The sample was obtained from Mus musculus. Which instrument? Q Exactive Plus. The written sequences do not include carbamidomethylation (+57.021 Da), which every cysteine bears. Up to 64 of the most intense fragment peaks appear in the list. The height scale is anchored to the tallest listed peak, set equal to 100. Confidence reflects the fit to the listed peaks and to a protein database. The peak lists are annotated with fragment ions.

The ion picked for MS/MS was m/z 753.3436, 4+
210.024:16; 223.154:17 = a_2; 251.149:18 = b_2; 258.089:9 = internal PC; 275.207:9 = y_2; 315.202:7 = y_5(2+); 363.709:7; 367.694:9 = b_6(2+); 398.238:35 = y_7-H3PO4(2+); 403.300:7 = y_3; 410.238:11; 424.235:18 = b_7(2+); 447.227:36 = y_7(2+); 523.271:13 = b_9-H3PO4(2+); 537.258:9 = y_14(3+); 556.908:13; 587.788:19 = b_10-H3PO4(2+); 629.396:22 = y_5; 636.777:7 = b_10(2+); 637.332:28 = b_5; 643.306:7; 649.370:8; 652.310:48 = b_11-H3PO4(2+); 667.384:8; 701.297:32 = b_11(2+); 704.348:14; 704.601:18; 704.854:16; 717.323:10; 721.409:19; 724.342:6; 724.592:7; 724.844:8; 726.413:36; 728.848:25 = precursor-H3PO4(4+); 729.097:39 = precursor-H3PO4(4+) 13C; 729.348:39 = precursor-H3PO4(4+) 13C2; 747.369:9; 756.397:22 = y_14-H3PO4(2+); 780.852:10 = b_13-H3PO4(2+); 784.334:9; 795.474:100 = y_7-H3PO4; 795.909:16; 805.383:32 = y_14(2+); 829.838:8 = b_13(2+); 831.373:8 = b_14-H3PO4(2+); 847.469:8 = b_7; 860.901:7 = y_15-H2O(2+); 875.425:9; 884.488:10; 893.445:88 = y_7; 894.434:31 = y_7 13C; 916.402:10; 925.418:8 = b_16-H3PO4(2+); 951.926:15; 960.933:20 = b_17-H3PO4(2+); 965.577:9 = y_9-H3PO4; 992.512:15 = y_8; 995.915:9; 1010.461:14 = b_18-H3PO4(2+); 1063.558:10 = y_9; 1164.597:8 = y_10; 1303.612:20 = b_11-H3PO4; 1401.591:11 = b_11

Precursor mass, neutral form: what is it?
Subtract 1.00728 from the m/z and multiply the result by 4: 3009.345 Da.

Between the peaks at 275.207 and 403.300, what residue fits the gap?
A difference of 128.093 is observed; it matches lysine (K), residue mass 128.095.

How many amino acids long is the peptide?
Residues: 25.

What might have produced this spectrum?
1. HIKEEPLS[+79.9663]EEEPCTSTAVPS[+79.9663]PEKKK (0.99)